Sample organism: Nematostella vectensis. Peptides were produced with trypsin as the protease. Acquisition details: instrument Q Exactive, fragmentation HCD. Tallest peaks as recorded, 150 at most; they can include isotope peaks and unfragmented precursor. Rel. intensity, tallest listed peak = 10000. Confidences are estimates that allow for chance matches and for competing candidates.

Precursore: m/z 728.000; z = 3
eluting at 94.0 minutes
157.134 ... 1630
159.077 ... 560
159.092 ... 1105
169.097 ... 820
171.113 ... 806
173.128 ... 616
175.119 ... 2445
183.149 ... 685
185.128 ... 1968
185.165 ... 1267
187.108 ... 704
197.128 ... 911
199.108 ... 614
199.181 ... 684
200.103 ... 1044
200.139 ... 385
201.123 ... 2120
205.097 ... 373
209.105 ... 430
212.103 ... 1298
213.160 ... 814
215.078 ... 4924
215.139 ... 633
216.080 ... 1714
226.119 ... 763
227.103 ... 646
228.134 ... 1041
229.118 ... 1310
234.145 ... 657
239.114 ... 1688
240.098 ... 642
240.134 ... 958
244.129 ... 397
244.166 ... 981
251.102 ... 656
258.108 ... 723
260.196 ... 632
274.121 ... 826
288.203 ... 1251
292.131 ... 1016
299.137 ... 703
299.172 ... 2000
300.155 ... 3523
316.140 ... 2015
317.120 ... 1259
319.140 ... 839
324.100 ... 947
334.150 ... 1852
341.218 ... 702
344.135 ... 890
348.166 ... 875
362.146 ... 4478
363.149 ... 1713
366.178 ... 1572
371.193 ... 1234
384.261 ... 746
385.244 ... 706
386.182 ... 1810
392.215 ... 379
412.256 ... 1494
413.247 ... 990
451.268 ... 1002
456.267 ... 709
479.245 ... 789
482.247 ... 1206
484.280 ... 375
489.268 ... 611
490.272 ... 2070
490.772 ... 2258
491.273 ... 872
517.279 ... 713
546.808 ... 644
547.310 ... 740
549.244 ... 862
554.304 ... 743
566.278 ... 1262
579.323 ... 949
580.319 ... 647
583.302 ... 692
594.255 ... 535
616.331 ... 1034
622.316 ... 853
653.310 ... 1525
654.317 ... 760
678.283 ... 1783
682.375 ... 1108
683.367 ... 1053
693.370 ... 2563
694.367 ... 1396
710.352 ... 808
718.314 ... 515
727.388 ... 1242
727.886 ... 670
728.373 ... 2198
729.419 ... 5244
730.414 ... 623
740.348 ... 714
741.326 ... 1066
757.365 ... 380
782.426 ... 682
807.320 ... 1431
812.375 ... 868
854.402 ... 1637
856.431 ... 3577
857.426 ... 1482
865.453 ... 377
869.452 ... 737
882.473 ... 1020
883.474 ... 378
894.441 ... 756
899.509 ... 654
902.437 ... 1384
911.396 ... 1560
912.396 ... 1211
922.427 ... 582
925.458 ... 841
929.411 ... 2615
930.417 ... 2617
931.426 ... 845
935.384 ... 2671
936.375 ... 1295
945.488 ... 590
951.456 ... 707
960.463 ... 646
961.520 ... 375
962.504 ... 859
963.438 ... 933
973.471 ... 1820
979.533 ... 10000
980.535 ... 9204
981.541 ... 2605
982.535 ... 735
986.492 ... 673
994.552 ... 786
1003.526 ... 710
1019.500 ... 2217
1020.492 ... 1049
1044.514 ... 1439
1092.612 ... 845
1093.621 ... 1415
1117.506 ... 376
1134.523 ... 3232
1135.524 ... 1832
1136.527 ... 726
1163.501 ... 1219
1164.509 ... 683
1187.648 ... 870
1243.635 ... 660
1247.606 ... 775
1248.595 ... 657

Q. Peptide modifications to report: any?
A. Nope.

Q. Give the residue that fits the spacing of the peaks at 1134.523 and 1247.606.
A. Gap of 113.083 observed, consistent with residue mass 113.084 for leucine or isoleucine (L/I).

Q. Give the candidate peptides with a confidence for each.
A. {"THFYEEQIDYYNQYIR": "almost certain"}

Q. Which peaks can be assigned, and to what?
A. 175.119 (y1) | 239.114 (b2) | 288.203 (y2) | 371.193 (int. EQI) | 386.182 (b3) | 451.268 (y3) | 549.244 (b4) | 579.323 (y4) | 678.283 (b5) | 693.370 (y5) | 694.367 (y5 iso1) | 856.431 (y6) | 857.426 (y6 iso1) | 935.384 (b7) | 963.438 (y14-H2O(2+)) | 1019.500 (y7) | 1117.506 (y8-NH3) | 1134.523 (y8) | 1135.524 (y8 iso1) | 1136.527 (y8 iso2) | 1163.501 (b9) | 1164.509 (b9 iso1) | 1247.606 (y9)

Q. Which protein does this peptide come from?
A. Ras-GAP domain-containing protein (NEMVEDRAFT_v1g218988, A7SXE3), residues 543 to 558.

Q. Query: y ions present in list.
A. y1, y2, y3, y4, y5, y6, y7, y8 and y9.

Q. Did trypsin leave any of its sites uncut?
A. Missed cleavages: none.

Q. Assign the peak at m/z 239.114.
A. Assignment for m/z 239.114: b2, i.e. the first 2 residues (TH), charge 1+.